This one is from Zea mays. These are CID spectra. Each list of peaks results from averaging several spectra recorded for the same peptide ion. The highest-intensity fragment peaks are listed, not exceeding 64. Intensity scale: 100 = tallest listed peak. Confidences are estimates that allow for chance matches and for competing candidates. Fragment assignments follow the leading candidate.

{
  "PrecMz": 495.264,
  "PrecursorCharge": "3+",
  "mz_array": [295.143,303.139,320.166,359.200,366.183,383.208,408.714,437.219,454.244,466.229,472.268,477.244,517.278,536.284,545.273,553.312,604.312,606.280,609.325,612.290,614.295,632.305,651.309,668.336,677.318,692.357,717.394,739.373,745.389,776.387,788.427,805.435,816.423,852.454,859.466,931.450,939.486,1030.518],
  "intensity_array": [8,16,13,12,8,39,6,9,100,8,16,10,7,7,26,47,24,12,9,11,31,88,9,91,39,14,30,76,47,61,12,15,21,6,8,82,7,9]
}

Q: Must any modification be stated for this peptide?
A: No, there is none to report.

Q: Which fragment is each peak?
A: 383.208 y3; 454.244 y4; 553.312 y5; 668.336 y6; 739.373 y7; 852.454 y8; 939.486 y9; 320.166 b2; 545.273 b4; 632.305 b5; 745.389 b6; 816.423 b7; 408.714 b7(2+); 931.450 b8; 466.229 b8(2+); 1030.518 b9; 295.143 y2-NH3; 366.183 y3-NH3; 437.219 y4-NH3; 536.284 y5-NH3; 651.309 y6-NH3; 303.139 b2-NH3; 614.295 b5-H2O; 517.278 a4; 604.312 a5; 717.394 a6; 788.427 a7; 612.290 internal-PQSLAD

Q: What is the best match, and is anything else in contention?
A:
  YRPQSLADVAAHR, 99%

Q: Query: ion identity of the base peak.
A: At m/z 454.244: y4, corresponding to the last 4 residues (AAHR), charge 1+.